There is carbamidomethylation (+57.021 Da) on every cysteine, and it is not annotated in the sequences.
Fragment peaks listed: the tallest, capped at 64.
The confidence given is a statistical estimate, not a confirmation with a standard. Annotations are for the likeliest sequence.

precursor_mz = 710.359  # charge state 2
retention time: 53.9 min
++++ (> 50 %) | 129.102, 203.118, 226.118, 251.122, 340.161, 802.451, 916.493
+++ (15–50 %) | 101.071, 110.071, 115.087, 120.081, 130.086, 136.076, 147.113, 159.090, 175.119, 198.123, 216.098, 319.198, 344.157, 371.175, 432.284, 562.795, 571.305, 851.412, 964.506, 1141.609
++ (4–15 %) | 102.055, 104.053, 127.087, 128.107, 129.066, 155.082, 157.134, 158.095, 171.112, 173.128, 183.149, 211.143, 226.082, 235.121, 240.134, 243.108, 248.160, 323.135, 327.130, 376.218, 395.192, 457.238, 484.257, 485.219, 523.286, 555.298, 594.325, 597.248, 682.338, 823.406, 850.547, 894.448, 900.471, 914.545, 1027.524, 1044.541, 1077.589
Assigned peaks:
101.07 imm Q
104.05 imm M
120.08 imm F
129.10 y1-H2O
130.09 y1-NH3
147.11 y1
248.16 y2
251.12 a2
319.20 y3
340.16 int(PQN)
371.18 int(PCI)
432.28 y4
484.26 int(PCII)
485.22 int(NPCI)
555.30 int(PCIIA)
562.80 y10-NH3++
571.31 y10++
597.25 int(PQNPC)
802.45 y7
916.49 y8
1027.52 y9-NH3
1044.54 y9
1141.61 y10
First choice: FMPQNPCIIATK
Confidence: 99%
Modifications: only the fixed ones; Calculated monoisotopic mass: 1418.7050 Da; Bond coverage: 8 of 11; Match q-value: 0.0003; Species: Dreissena polymorpha; Order not fixed by the main ion series: F1-M2, P6-I8

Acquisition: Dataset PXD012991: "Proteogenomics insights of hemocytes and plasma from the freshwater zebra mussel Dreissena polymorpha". The sample was sourced from Dreissena polymorpha. Enzyme used for proteolysis: trypsin. The instrument used was Q Exactive.